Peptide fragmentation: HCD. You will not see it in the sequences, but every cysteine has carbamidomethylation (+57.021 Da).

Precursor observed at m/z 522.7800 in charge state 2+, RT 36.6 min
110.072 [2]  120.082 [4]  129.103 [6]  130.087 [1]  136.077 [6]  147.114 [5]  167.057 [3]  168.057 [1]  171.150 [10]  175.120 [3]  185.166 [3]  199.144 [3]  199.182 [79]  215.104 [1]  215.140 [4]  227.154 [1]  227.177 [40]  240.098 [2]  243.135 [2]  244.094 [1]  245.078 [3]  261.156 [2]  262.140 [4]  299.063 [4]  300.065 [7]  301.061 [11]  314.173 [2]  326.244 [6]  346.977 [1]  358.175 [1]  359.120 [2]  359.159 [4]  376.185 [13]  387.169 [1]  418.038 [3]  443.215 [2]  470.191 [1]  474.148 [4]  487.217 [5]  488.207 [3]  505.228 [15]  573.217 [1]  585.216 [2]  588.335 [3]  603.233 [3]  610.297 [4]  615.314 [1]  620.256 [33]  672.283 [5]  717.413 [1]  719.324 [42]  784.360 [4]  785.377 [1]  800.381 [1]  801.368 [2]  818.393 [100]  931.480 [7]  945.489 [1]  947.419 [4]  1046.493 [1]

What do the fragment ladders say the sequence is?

With a charge of 2+, the precursor at m/z 522.7800 amounts to 1043.545 Da as a neutral molecule.

Reading the y ions from the C-terminus, with water plus a proton (19.018) as the start:
y1 147.114: +128.096 = K
y2 262.140: +115.026 = D
y3 376.185: +114.045 = N
y4 505.228: +129.043 = E
y5 620.256: +115.028 = D
y6 719.324: +99.068 = V
y7 818.393: +99.069 = V
y8 931.480: +113.087 = L/I
Whole peptide (MH+) minus the last y ion: 113.07 = L/I

b ions: N-terminus first, starting mass one proton (1.007):
b2 227.177: +226.170 = a mass that would fit L/I + L/I
b3 326.244: +99.067 = V

Match: LIVVDENDK, calculated mass 1043.550 Da. The masses do not tell L from I, so that choice is not read from the ladders.

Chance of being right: 90%
Fragment ions:
- y1, 147.114
- y2, 262.140
- y3, 376.185
- y4, 505.228
- y5, 620.256
- y6, 719.324
- y7, 818.393
- y8, 931.480
- b2, 227.177
- b3, 326.244
- y1-H2O, 129.103
- y1-NH3, 130.087
- y3-H2O, 358.175
- y3-NH3, 359.159
- y4-H2O, 487.217
- y5-NH3, 603.233
- y7-H2O, 800.381
- y7-NH3, 801.368
- a2, 199.182
- VV-CO internal, 171.150
- VV internal, 199.144
- VD internal, 215.104
- EN internal, 244.094
- DE internal, 245.078
- VVD internal, 314.173
- DEN internal, 359.120
- VVDE internal, 443.215
- DEND internal, 474.148